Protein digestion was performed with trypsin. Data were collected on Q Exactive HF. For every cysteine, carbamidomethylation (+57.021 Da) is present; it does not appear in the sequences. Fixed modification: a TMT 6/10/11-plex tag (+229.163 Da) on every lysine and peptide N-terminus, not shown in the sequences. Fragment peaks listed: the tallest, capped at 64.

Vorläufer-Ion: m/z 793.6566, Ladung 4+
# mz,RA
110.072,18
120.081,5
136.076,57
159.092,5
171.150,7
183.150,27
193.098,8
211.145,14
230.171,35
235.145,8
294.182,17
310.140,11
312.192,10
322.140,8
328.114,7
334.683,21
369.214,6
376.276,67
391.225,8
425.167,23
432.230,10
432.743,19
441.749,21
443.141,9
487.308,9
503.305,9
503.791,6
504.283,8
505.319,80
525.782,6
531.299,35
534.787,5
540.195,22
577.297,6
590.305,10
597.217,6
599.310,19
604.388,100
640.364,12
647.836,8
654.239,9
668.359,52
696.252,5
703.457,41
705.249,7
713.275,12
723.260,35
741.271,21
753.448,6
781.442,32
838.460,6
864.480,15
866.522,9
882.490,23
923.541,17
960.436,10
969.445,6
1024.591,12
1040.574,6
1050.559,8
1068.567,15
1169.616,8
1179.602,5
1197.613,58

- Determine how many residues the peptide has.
  Residue count: 25.

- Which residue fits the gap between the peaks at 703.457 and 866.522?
  The step is 163.065; tyrosine (Y) has residue mass 163.063 and matches it.

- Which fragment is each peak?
  110.072: immonium H, 136.076: immonium Y, 159.092: immonium W, 183.150: internal PL-CO, 211.145: internal PL, 230.171: intact tag, 294.182: y3-NH3^2, 310.140: internal PPD, 312.192: internal PLT, 322.140: internal TGY, 328.114: internal PDD, 334.683: b4^2, 369.214: internal PLTG, 376.276: y1, 391.225: b5^2, 425.167: internal PPDD, 432.230: b2, 432.743: b6-H2O^2, 441.749: b6^2, 443.141: internal PDDD, 487.308: y2-H2O, 503.305: a3, 503.791: y7-H2O^2, 504.283: y7-NH3^2, 505.319: y2, 525.782: b7-H2O^2, 531.299: b3, 534.787: b7^2, 540.195: internal PPDDD, 590.305: b8-H2O^2, 597.217: internal PPDDDG, 599.310: b8^2, 604.388: y3, 640.364: a4, 647.836: b9^2, 668.359: b4, 703.457: y4, 753.448: a5, 781.442: b5, 864.480: b6-H2O, 866.522: y5, 882.490: b6, 923.541: y6, 960.436: b16-H2O^2, 969.445: b16^2, 1024.591: y7, 1040.574: a7, 1050.559: b7-H2O, 1068.567: b7, 1169.616: a8, 1179.602: b8-H2O, 1197.613: b8

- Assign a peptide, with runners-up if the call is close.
  DSVHLTWEPPDDDGGSPLTGYVVEK (99%)

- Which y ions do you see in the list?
  y1, y2, y3, y4, y5, y6 and y7.